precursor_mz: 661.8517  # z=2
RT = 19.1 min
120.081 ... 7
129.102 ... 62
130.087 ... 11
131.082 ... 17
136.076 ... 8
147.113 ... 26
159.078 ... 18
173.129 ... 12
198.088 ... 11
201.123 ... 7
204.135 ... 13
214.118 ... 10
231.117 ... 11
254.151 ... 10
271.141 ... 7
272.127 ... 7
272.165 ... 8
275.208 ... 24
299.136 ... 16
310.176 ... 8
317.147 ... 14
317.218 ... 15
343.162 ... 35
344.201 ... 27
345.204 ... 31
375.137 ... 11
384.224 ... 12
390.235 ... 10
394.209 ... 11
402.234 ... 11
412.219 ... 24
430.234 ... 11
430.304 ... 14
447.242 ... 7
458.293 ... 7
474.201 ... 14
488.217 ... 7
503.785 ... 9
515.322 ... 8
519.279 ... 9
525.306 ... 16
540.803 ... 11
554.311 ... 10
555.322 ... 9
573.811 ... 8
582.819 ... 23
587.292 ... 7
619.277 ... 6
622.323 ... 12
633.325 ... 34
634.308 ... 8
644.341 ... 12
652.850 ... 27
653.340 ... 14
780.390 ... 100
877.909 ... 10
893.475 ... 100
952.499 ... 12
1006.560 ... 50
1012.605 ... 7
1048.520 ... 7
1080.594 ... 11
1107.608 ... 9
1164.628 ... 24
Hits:
- GTGTLLFNEDKK [high]
Modifications: none; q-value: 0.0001; Source protein: Uncharacterized protein (MMP0048, Q6M169); Residues: 43-54; Taxon: Methanococcus maripaludis; Observed mass: 1321.689 Da
Explained peaks:
mz,ion
147.113,y1
275.208,y2
390.235,y3
519.279,y4
633.325,y5
780.390,y6
893.475,y7
447.242,y7(2+)
1006.560,y8
503.785,y8(2+)
1107.608,y9
554.311,y9(2+)
1164.628,y10
582.819,y10(2+)
159.078,b2
317.147,b4
430.234,b5
129.102,y1-18
130.087,y1-17
573.811,y10-18(2+)
198.088,b3-18
299.136,b4-18
412.219,b5-18
525.306,b6-18
131.082,a2
402.234,a5
652.850,prec-18(2+)
653.340,prec-17(2+)
120.081,immonium F

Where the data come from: Species in the dataset: Nitratidesulfovibrio vulgaris str. Hildenborough and Methanococcus maripaludis S2. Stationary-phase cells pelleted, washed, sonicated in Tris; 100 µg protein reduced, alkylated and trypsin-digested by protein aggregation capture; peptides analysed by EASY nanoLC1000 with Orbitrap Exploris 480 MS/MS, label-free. The sample: treatment: monoculture; material: whole cells; medium: CCMA medium, anaerobic, 37 °C; time: stationary phase. Digested with trypsin. Mass spectrometer: Orbitrap Exploris 480. Fragmentation method: HCD.